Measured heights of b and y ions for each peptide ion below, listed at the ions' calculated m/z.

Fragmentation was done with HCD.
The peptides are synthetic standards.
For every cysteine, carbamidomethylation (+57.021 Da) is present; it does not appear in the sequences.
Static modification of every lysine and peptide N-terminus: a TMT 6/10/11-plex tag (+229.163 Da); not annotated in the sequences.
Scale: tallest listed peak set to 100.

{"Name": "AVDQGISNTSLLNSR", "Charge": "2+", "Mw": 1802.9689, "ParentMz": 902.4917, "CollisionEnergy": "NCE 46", "mz": [175.119, 262.151, 301.207, 376.194, 400.276, 489.278, 515.303, 581.315, 602.362, 643.361, 689.394, 700.383, 790.442, 813.467, 900.499, 991.517, 1014.542, 1161.622, 1289.681], "intensity": [38, 15, 100, 9, 28, 7, 76, 1, 4, 19, 6, 51, 3, 12, 5, 3, 3, 2, 3], "ion": ["y1", "y2", "b1", "y3", "b2", "y4", "b3", "y11++", "y5", "b4", "y6", "b5", "y7", "b6", "b7", "y9", "b8", "y11", "y12"]}

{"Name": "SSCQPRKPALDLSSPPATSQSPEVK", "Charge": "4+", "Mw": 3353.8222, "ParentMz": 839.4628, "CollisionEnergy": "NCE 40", "mz": [317.202, 351.223, 376.276, 394.739, 404.234, 473.242, 475.344, 564.265, 566.984, 604.387, 604.678, 633.689, 636.854, 651.871, 662.700, 685.380, 692.323, 695.051, 701.440, 727.401, 735.916, 751.081, 772.412, 788.472, 792.458, 849.972, 885.471, 906.514, 916.530, 945.477, 950.030, 978.528, 984.539, 993.546, 1003.562, 1042.072, 1104.610, 1126.117, 1175.647, 1176.641, 1272.700], "intensity": [2, 14, 57, 2, 2, 2, 48, 4, 42, 25, 3, 10, 2, 4, 17, 13, 8, 8, 100, 6, 4, 6, 5, 39, 6, 66, 2, 14, 7, 4, 22, 6, 27, 23, 10, 4, 6, 5, 4, 4, 6], "ion": ["b1", "y4++", "y1", "y5++", "b2", "b6++", "y2", "b3", "b11+++", "y3", "b12+++", "b13+++", "y10++", "b7++", "b14+++", "y11++", "b4", "b15+++", "y4", "b16+++", "b9++", "b17+++", "y13++", "y5", "b10++", "b11++", "b21+++", "b12++", "y6", "b6", "b13++", "y17++", "y23+++", "b14++", "y7", "b15++", "y8", "b17++", "y9", "b18++", "y10"]}

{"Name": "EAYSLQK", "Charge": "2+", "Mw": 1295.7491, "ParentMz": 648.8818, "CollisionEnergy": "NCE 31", "mz": [359.213, 376.276, 430.250, 504.334, 593.313, 680.345, 704.450, 793.429, 867.514, 921.488, 938.551], "intensity": [82, 100, 64, 36, 64, 64, 36, 27, 36, 27, 100], "ion": ["b1", "y1", "b2", "y2", "b3", "b4", "y4", "b5", "y5", "b6", "y6"]}

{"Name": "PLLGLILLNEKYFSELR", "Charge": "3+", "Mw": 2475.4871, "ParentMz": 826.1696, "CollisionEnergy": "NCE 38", "mz": [175.119, 288.203, 327.223, 417.246, 440.307, 504.278, 553.391, 586.337, 610.413, 650.859, 651.346, 707.880, 723.497, 764.422, 814.409, 820.964, 832.050, 836.581, 877.506, 913.581, 934.048, 949.665, 962.559, 987.116, 1019.101, 1030.632, 1062.749, 1075.643, 1095.153, 1151.695, 1171.667, 1176.792, 1300.710, 1305.834, 1414.753, 1527.837, 1640.921, 1754.005, 1867.089, 1924.110], "intensity": [70, 100, 6, 6, 81, 12, 47, 16, 76, 6, 17, 8, 88, 12, 16, 8, 11, 58, 10, 6, 3, 26, 16, 4, 10, 3, 7, 3, 8, 7, 10, 3, 6, 3, 18, 15, 17, 10, 3, 9], "ion": ["y1", "y2", "b1", "y3", "b2", "y4", "b3", "y7++", "b4", "y8++", "y5", "y9++", "b5", "y10++", "y6", "y11++", "b11++", "b6", "y12++", "b12++", "y13++", "b7", "y14++", "b13++", "y15++", "b14++", "b8", "y16++", "b15++", "b16++", "y7", "b9", "y8", "b10", "y9", "y10", "y11", "y12", "y13", "y14"]}

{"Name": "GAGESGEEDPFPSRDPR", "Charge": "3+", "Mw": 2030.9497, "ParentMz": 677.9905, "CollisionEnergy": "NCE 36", "mz": [175.119, 272.172, 287.192, 358.229, 415.250, 486.257, 544.293, 631.325, 688.346, 817.389, 823.386, 880.900, 946.432, 1061.458, 1305.580], "intensity": [13, 100, 2, 2, 1, 3, 4, 2, 1, 3, 1, 55, 3, 41, 2], "ion": ["y1", "y2", "b1", "b2", "b3", "y8++", "b4", "b5", "b6", "b7", "b14++", "b15++", "b8", "b9", "b11"]}

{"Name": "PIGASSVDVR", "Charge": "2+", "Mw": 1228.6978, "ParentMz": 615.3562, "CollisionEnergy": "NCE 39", "mz": [175.119, 274.187, 327.223, 389.214, 440.307, 497.328, 568.366, 575.315, 655.398, 662.347, 742.430, 790.405, 841.498, 903.489, 956.525], "intensity": [37, 100, 1, 1, 8, 8, 6, 1, 7, 1, 9, 4, 1, 2, 13], "ion": ["y1", "y2", "b1", "y3", "b2", "b3", "b4", "y5", "b5", "y6", "b6", "y8", "b7", "y9", "b8"]}

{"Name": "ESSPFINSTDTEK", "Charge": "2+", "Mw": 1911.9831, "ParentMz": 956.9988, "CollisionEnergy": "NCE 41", "mz": [359.213, 376.276, 446.245, 533.277, 606.366, 630.330, 721.393, 777.398, 822.441, 890.482, 909.473, 1004.525, 1023.516, 1091.557, 1136.600, 1307.632, 1380.721, 1537.722], "intensity": [100, 87, 86, 96, 71, 15, 19, 74, 13, 18, 21, 15, 26, 3, 9, 7, 9, 2], "ion": ["b1", "y1", "b2", "b3", "y3", "b4", "y4", "b5", "y5", "b6", "y6", "b7", "y7", "b8", "y8", "b10", "y10", "b12"]}

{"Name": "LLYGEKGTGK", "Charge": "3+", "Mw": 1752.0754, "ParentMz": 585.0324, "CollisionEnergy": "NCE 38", "mz": [343.254, 376.276, 433.297, 456.338, 474.816, 534.345, 539.337, 567.848, 581.865, 591.366, 610.376, 619.402, 649.379, 660.900, 676.423, 689.411, 705.922, 805.466, 1134.688], "intensity": [100, 54, 27, 64, 46, 16, 14, 63, 21, 47, 6, 27, 83, 9, 14, 7, 97, 18, 5], "ion": ["b1", "y1", "y2", "b2", "y5++", "y3", "y6++", "y7++", "b6++", "y4", "b7++", "b3", "y8++", "b8++", "b4", "b9++", "y9++", "b5", "y7"]}

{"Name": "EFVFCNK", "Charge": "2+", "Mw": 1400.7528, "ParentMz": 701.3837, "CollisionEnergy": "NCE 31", "mz": [359.213, 376.276, 490.319, 506.281, 605.350, 650.349, 752.418, 797.418, 896.486, 912.449, 1026.492, 1043.555], "intensity": [72, 29, 24, 63, 68, 49, 37, 100, 39, 14, 15, 74], "ion": ["b1", "y1", "y2", "b2", "b3", "y3", "b4", "y4", "y5", "b5", "b6", "y6"]}

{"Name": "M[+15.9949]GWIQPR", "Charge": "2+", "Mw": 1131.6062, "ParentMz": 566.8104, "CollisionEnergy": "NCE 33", "mz": [175.119, 272.172, 377.206, 400.230, 434.227, 513.314, 620.306, 699.394, 733.390, 756.415, 861.449], "intensity": [53, 83, 36, 25, 11, 28, 50, 14, 44, 100, 58], "ion": ["y1", "y2", "b1", "y3", "b2", "y4", "b3", "y5", "b4", "y6", "b5"]}

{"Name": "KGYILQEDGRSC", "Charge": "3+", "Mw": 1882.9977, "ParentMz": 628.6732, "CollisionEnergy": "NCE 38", "mz": [179.048, 266.081, 294.218, 322.728, 404.260, 422.182, 460.802, 479.203, 517.344, 581.373, 587.428, 594.230, 644.450, 645.895, 703.408, 723.273, 731.919, 807.513, 851.331, 920.597, 964.415, 1033.681, 1077.499, 1297.584], "intensity": [24, 20, 8, 13, 81, 3, 54, 100, 40, 28, 5, 32, 3, 15, 26, 15, 6, 9, 13, 6, 14, 5, 5, 5], "ion": ["y1", "y2", "b1++", "b2++", "b3++", "y3", "b4++", "y4", "b5++", "b6++", "b1", "y5", "b2", "b7++", "b8++", "y6", "b9++", "b3", "y7", "b4", "y8", "b5", "y9", "y11"]}

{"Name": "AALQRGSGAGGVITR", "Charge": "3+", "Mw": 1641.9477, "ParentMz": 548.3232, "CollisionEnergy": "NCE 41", "mz": [175.119, 276.167, 301.207, 372.244, 385.248, 389.251, 413.758, 485.328, 485.785, 488.319, 515.791, 521.304, 545.341, 549.815, 578.325, 579.821, 602.362, 613.387, 627.859, 636.363, 671.881, 673.399, 684.401, 730.421, 734.925, 817.453, 874.474, 1155.643, 1254.712], "intensity": [100, 11, 19, 48, 13, 11, 2, 48, 6, 3, 4, 3, 10, 11, 81, 3, 35, 20, 56, 4, 9, 11, 13, 20, 11, 13, 32, 5, 3], "ion": ["y1", "y2", "b1", "b2", "b5++", "y3", "b6++", "b3", "b8++", "y4", "y11++", "b9++", "y5", "b10++", "b11++", "y12++", "y6", "b4", "b12++", "y13++", "y14++", "y7", "b13++", "y8", "b14++", "y9", "y10", "b11", "b12"]}